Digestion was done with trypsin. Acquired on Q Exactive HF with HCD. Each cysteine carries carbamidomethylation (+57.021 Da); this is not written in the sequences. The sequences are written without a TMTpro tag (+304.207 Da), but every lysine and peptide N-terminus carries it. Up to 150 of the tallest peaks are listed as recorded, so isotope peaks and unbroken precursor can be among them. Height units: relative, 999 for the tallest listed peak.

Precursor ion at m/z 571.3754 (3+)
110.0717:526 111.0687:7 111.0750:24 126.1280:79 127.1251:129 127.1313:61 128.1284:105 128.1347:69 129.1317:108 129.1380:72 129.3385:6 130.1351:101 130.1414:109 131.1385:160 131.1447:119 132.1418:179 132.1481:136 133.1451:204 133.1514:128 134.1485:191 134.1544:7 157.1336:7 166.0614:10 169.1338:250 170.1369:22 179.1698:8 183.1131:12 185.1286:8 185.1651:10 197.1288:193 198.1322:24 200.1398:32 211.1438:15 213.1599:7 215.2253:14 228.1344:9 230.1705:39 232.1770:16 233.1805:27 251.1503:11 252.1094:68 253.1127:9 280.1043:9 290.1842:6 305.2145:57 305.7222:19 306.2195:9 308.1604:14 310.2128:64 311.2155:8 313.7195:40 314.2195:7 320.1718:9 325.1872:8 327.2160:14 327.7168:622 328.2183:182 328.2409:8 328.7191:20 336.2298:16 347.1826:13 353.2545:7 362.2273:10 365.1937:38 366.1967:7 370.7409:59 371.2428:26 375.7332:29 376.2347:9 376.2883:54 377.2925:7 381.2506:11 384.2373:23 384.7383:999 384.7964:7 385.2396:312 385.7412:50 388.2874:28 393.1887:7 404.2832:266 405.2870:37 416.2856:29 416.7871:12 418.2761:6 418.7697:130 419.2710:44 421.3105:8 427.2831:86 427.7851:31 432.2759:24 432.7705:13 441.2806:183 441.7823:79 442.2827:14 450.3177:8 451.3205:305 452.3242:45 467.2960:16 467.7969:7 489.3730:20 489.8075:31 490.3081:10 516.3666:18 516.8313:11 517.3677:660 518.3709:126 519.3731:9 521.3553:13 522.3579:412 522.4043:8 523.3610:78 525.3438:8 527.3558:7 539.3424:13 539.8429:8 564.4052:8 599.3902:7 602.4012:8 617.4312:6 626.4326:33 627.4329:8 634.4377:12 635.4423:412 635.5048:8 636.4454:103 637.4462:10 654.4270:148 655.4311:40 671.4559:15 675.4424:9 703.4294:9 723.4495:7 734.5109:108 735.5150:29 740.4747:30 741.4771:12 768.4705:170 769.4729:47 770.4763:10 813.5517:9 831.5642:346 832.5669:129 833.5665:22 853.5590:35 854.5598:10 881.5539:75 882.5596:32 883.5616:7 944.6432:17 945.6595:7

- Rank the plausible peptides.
  VIHNLPVLAK (very high)

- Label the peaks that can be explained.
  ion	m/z
imm H	110.07
imm H M+1	111.08
tag reporter	126.13
tag reporter	127.13
tag reporter	127.13
tag reporter	128.13
tag reporter	128.13
tag reporter	129.13
tag reporter	129.14
tag reporter	130.14
tag reporter	130.14
tag reporter	131.14
tag reporter	131.14
tag reporter	132.14
tag reporter	132.15
tag reporter	133.15
tag reporter	133.15
tag reporter	134.15
tag reporter	134.15
int(LA-28)	157.13
int(PV-28)	169.13
int(PV-28) M+1	170.14
int(LA)	185.13
int(VL-28)	185.17
int(PV)	197.13
int(PV) M+1	198.13
int(NL-28)	200.14
int(LP)	211.14
int(VL)	213.16
int(NL)	228.13
int(IH)	251.15
int(HN)	252.11
int(HN) M+1	253.11
whole tag	305.21
whole tag M+1	306.22
int(LPV)	310.21
int(LPV) M+1	311.22
int(NLP)	325.19
b3^2	327.72
b3^2 M+1	328.22
b3^2 M+2	328.72
int(IHN)	365.19
int(IHN) M+1	366.20
b4-18^2	375.73
b4-18^2 M+1	376.23
a1	376.29
a1 M+1	377.29
int(PVLA)	381.25
b4^2	384.74
b4^2 M+1	385.24
b4^2 M+2	385.74
b1	404.28
b1 M+1	405.29
y5^2	416.29
y5^2 M+1	416.79
b5-18^2	432.28
b5-17^2	432.77
b5^2	441.28
b5^2 M+1	441.78
b5^2 M+2	442.28
y1	451.32
y1 M+1	452.32
a2	489.37
b6^2	489.81
b6^2 M+1	490.31
b2	517.37
b2 M+1	518.37
b2 M+2	519.37
y2	522.36
y2 M+1	523.36
b7^2	539.34
b7^2 M+1	539.84
y3-18	617.43
a3	626.43
a3 M+1	627.43
y3	635.44
y3 M+1	636.45
y3 M+2	637.45
b3	654.43
b3 M+1	655.43
y4	734.51
y4 M+1	735.52
a4	740.47
a4 M+1	741.48
b4	768.47
b4 M+1	769.47
b4 M+2	770.48
y5	831.56
y5 M+1	832.57
y5 M+2	833.57
a5	853.56
a5 M+1	854.56
b5	881.55
b5 M+1	882.56
b5 M+2	883.56
y6	944.64

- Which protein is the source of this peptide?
  Selenide, water dikinase 1 (SEPHS1, P49903), residues 289 to 298.

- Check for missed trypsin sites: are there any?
  None present.

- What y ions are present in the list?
  y1, y2, y3, y4, y5 and y6.